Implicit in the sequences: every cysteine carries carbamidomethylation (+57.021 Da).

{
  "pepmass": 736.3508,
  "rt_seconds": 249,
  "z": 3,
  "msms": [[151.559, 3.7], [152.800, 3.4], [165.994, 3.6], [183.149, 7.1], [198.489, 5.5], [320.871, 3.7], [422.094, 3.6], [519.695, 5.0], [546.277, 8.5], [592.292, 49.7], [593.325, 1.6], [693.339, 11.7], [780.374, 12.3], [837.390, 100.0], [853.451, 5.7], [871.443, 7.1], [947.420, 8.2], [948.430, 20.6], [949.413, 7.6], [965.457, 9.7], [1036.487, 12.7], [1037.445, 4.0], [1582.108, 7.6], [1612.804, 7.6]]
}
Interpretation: RKM[Oxidation]NPIDGENAQGSTPSSSSK
Confidence in the match: 0.90
Modified residues: oxidation on M3 | Theoretical neutral mass: 2206.0284 Da | Precursor error: +1.0 ppm | Matched intensity: 75% | From protein: Ubiquitin carboxyl-terminal hydrolase (SMACR_06800, A0A8S8ZPZ3) | Residues: 379-399 | Observed mass: 2206.031 Da | Order not shown by the fragments: R1-N4, P5-D7, G8-N10, P16-K21
Identified fragments:
y9: 837.390
y6: 592.292
y10-NH3: 948.430
y11: 1036.487
y8: 780.374
y7: 693.339
y10: 965.457
b4: 546.277
b7: 871.443

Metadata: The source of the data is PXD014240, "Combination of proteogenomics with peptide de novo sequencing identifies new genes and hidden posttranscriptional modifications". Derived from Sordaria macrospora. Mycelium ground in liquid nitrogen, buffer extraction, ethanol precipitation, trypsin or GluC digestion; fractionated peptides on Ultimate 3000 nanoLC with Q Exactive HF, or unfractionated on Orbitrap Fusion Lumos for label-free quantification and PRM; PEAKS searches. Sample conditions: strain: R19027 (wild type); genotype: wild type; genome: PRJNA391581; material: mycelium; time: 7 days; medium: BMM liquid medium; method: trypsin digestion, pH 8. The proteins had been digested by trypsin.